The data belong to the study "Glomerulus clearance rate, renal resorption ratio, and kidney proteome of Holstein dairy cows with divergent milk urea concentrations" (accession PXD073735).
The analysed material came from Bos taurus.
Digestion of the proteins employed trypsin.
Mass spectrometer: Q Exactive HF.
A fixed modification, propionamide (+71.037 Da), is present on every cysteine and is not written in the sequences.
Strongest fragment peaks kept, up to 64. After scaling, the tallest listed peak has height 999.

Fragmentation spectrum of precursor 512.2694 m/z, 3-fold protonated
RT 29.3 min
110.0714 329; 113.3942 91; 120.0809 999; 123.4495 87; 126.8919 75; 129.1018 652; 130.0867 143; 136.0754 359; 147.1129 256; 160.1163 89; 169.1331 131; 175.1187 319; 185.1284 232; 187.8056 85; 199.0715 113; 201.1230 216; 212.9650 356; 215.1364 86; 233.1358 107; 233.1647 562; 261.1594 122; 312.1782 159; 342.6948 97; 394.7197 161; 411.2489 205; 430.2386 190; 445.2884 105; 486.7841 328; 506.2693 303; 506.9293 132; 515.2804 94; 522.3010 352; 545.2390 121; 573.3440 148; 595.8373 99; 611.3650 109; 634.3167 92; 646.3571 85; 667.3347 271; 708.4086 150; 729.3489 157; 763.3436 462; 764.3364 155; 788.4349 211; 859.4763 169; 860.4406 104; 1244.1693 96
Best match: QDTFALASQQKAAR (confidence 99%)
Modifications: none | Formula: C65H107N21O22 | Theoretical neutral mass: 1533.7900 Da | Error: -2.3 ppm | Intensity explained: 39% | Bond coverage: 9 of 13 | From protein: Acetyl-CoA acyltransferase 1 (ACAA1, Q3ZC41) | Residues: 199-212 | Organism: Bos taurus | Observed mass: 1533.786 Da | Order not shown by the fragments: Q1-D2, S8-Q9, K11-A13
Assigned peaks:
120.0809,imm F
175.1187,y1
342.6948,y6-NH3 2+
394.7197,y7 2+
430.2386,y8 2+
445.2884,y4
486.7841,y9 2+
506.2693,precursor-H2O 3+
522.3010,y10 2+
545.2390,b5-H2O
573.3440,y5
595.8373,y11 2+
646.3571,y12 2+
729.3489,b7-H2O
788.4349,y7
859.4763,y8